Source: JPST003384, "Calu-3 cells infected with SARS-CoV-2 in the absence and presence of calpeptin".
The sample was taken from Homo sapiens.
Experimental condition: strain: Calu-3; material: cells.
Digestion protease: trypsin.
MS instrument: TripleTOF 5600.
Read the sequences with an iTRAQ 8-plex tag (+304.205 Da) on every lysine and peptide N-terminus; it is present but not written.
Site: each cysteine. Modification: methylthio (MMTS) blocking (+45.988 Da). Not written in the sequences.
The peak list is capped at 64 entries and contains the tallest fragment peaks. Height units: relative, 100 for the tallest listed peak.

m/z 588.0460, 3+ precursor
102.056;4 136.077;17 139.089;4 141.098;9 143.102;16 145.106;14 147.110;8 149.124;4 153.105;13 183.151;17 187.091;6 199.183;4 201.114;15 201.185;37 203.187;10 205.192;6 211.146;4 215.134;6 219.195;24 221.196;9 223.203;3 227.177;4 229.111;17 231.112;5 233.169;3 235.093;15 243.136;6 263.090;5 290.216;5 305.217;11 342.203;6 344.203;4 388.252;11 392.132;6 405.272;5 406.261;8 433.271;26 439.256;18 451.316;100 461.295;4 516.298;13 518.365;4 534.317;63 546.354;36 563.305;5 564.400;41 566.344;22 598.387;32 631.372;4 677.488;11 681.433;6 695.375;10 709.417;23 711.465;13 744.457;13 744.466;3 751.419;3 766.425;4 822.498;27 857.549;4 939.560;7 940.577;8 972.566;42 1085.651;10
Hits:
1. TQPILDILLK (99%)
PTMs: only the fixed ones | Chemical formula: C68[13C]14H144N18[15N]2O21 | Intensity explained: 36% | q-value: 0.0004 | Source protein: Calcium-binding protein 39 (CAB39, Q9Y376) | Protein positions: 288-297 | Organism: Homo sapiens
Ion assignments:
- ILD internal, 342.20
- b1, 406.26
- PILD internal, 439.26
- y1, 451.32
- b2, 534.32
- y2, 564.40
- b3, 631.37
- y3, 677.49
- b4, 744.46
- b5, 857.55
- b6, 972.57
- b7, 1085.65